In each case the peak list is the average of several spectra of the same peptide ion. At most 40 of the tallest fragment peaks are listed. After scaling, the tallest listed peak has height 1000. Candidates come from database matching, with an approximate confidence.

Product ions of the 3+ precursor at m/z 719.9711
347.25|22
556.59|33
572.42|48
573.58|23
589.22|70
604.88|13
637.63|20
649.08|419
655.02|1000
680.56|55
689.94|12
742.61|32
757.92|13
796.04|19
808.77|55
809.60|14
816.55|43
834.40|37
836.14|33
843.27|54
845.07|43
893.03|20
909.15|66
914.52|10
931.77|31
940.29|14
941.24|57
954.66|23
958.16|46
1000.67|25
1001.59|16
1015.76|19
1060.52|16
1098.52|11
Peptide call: YNS(ph)TEEKKS(ph)DDETVKPK - 0.75; alternatively YNST(ph)EEKKS(ph)DDETVKPK - 0.15
Annotated peaks for the leading candidate: 909.15 (b15-H3PO4++), 941.24 (y15++), 680.56 (b11-H3PO4++), 808.77 (y14-H3PO4++), 572.42 (y5+), 816.55 (y7+), 845.07 (b14-H3PO4++), 834.40 (b7-H3PO4+), 742.61 (y12++), 1000.67 (y9-H3PO4+), 573.58 (y5+ iso1), 347.25 (b3-H3PO4+), 1060.52 (b8+), 1001.59 (y9-H3PO4+ iso1), 1098.52 (y9+)

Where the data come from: Sample: Plasmodium falciparum. The spectra were recorded with CID fragmentation. MS2 resolution: low (0.5 m/z tolerance).